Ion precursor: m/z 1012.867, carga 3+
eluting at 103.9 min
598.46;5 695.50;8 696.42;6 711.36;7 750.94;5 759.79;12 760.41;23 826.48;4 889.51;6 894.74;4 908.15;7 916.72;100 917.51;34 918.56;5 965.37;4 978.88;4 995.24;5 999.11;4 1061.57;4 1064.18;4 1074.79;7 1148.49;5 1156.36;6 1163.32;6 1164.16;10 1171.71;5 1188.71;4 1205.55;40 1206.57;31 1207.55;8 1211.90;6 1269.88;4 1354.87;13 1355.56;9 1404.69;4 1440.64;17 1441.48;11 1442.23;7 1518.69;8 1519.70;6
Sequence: (tmt)-VGLVQYNSDPTDEFFLRDFSTK(tmt) (prob. 90%)
Elemental formula: C133[13C]8H212N30[15N]2O42
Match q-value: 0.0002
Protein's organism: Mus musculus
Neutral mass: 3035.579 Da
Annotation: b4+ at 598.46, y9++ at 695.50, y4+ at 711.36, b12++ at 759.79, y5+ at 826.48, b6+ at 889.51, y13++ at 916.72, b9+ at 1205.55, b9+ isotope at 1206.57, y21++ at 1354.87, b12+ or y10+ at 1518.69

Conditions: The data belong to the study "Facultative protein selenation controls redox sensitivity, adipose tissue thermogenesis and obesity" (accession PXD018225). The analysed material came from Mus musculus. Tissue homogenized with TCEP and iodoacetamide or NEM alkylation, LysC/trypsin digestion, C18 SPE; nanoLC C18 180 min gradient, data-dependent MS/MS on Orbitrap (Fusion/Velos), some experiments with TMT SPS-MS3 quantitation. The protein sample was treated with trypsin for digestion. The mass spectrometer used was LTQ Orbitrap Velos, with CID as the fragmentation method. MS2 resolution: low (0.5 m/z tolerance).